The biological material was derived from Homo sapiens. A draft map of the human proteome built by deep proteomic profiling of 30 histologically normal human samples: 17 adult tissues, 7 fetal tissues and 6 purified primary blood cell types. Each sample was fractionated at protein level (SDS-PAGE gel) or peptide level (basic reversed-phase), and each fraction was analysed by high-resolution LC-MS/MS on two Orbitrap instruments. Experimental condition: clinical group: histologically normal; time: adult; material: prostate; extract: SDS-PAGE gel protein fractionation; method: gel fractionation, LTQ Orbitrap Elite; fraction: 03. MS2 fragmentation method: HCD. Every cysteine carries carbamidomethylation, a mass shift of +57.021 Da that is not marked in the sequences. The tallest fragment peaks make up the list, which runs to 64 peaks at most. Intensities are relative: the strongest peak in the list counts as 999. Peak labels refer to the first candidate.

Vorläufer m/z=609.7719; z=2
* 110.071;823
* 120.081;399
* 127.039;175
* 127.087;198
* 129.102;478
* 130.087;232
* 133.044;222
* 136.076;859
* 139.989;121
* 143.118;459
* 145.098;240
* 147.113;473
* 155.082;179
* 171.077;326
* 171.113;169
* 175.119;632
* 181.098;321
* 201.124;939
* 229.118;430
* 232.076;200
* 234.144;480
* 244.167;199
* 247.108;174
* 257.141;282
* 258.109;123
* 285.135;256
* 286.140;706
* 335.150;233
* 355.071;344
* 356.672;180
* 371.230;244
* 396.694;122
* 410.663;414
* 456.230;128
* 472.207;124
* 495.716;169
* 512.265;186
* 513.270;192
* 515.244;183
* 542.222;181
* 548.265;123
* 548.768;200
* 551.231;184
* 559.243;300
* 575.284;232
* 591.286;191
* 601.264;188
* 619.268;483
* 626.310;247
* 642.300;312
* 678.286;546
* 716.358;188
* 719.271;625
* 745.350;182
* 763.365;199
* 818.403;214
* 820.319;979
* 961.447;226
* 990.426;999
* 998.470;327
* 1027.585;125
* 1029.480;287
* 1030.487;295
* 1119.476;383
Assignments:
ion	m/z
imm. H	110.07
imm. C(cam)	133.04
int(GL-28)	143.12
int(GL)	171.11
y1	175.12
a2	201.12
b2	229.12
b3	286.14
y2	335.15
y6(2+)	410.66
y3	472.21
y8(2+)	495.72
y9-18(2+)	551.23
y4	559.24
precursor-17(2+)	601.26
y5	719.27
y6	820.32
y8	990.43
y9	1119.48
Sequence: VEGLTCSHCR (prob. 0.99)
Monoisotopic mass: 1217.5281 Da | Precursor error: +0.9 ppm | Cleavages seen: 9 of 9 | Species: Homo sapiens | Residues whose order the peaks leave open: none